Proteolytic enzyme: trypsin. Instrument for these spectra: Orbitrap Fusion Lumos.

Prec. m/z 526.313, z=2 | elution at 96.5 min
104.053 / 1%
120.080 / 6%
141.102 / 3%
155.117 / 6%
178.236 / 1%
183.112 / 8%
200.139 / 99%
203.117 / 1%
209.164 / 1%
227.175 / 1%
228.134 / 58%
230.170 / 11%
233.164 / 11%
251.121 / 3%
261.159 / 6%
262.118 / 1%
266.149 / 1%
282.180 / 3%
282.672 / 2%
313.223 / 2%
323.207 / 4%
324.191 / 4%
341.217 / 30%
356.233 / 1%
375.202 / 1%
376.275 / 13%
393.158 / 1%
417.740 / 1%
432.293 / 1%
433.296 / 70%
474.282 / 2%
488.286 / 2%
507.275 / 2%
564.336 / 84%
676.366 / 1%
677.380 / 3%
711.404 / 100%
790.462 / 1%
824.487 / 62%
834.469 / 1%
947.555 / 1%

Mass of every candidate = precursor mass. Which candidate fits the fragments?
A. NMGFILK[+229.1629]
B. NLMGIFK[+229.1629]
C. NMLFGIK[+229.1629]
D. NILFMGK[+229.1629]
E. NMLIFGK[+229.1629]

The peptide is NILFMGK[+229.1629] (D).

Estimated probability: 99%
Identified fragments: immonium M 104.05; immonium F 120.08; a2 200.14; int(IL) 227.18; b2 228.13; cleaved tag 230.17; int(LF-CO) 233.16; int(LF) 261.16; a3 313.22; b3-H2O 323.21; b3-NH3 324.19; b3 341.22; y1 376.28; y2 433.30; b4 488.29; y3 564.34; y4 711.40; y5 824.49